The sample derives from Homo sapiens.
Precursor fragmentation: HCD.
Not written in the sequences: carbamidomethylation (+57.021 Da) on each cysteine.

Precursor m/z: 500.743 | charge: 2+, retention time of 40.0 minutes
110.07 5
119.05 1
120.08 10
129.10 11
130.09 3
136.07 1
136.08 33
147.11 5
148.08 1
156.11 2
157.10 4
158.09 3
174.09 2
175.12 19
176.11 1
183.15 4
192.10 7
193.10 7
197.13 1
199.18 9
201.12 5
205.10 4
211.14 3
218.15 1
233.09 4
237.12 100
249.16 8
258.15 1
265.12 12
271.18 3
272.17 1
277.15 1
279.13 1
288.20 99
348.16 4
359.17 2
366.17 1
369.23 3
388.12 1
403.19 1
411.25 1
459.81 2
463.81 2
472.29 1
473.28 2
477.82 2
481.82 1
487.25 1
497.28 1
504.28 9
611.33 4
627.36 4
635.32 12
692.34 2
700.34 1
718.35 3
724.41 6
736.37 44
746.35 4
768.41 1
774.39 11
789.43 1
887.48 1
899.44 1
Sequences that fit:
* TYTMTDIR | confident, 99%
Chemical formula: C42H69N11O15S
Calculated monoisotopic mass: 999.4695 Da
Intensity explained: 70%
Backbone bonds with an ion: 6 of 7
Species: Homo sapiens
Measured neutral mass: 999.471 Da
Labelled peaks: 237.12 is a2 | 288.20 is y2 | 736.37 is y6 | 136.08 is imm. Y | 175.12 is y1 | 265.12 is b2 | 635.32 is y5 | 504.28 is y4 | 348.16 is b3-H2O | 233.09 is int. TM | 205.10 is int. TM-CO | 158.09 is y1-NH3 | 271.18 is y2-NH3 | 718.35 is y6-H2O | 899.44 is y7 | 487.25 is y4-NH3 | 366.17 is b3